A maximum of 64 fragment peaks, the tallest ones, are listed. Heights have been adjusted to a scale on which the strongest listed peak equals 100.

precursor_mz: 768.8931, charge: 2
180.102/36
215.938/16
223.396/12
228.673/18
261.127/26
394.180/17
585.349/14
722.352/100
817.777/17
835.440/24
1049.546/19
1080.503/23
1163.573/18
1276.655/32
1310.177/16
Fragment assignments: b2 at 261.13 | y6 at 722.35 | y7 at 835.44 | y9 at 1049.55 | y10 at 1163.57 | y11 at 1276.66
ID: IM[+15.9949]INDVLPPTHDR [high]
Modifications: oxidation on M2; Formula: C66H109N19O21S; Calculated mass: 1535.7766 Da; Error: -3.2 ppm; Matched intensity: 57%; Bond coverage: 5 of 12; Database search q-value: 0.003

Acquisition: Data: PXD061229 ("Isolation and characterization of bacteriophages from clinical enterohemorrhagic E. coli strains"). Sample conditions: organism: Escherichia phage; strain: phi345; material: CsCl-purified phage particles; shiga toxin gene: stx2a present. The protein sample was treated with trypsin for digestion. Spectra were recorded on Orbitrap Fusion Lumos using HCD fragmentation.